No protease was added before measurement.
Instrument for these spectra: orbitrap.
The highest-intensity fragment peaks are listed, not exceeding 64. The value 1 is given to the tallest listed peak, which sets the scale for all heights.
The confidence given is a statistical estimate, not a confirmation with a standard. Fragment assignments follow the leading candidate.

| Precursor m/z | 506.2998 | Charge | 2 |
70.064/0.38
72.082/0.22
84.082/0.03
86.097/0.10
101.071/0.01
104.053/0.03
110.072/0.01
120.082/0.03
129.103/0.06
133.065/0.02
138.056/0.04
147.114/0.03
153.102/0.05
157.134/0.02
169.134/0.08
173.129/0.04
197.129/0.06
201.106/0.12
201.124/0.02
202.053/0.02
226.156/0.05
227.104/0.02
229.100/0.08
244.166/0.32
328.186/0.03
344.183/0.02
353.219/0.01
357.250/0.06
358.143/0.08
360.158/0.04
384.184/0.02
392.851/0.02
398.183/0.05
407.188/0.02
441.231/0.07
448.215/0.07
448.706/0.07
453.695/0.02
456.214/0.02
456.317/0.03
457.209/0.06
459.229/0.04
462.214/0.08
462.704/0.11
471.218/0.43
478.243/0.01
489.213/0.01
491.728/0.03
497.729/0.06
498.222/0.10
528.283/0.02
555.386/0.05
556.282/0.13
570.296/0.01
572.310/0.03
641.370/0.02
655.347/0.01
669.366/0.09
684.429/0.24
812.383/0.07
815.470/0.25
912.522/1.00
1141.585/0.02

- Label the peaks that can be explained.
  147.114 -> y1 | 244.166 -> y2 | 357.250 -> y3 | 456.317 -> y4 | 555.386 -> y5 | 684.429 -> y6 | 815.470 -> y7 | 912.522 -> y8 | 197.129 -> b2 | 457.209 -> b4 | 556.282 -> b5 | 655.347 -> b6 | 129.103 -> y1-H2O | 226.156 -> y2-H2O | 169.134 -> a2 | 528.283 -> a5 | 201.106 -> PM-CO internal | 229.100 -> PM internal | 328.186 -> EVV internal | 358.143 -> PME internal | 360.158 -> MEV internal | 459.229 -> MEVV internal | 669.366 -> PMEVVL internal | 70.064 -> Imm-P | 72.082 -> Imm-V | 84.082 -> Imm-K-NH3 | 86.097 -> Imm-L/I | 104.053 -> Imm-M

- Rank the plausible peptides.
  1. VPMEVVLPK, secure

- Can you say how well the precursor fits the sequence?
  Calculated m/z: 506.2990; error: +1.6 ppm.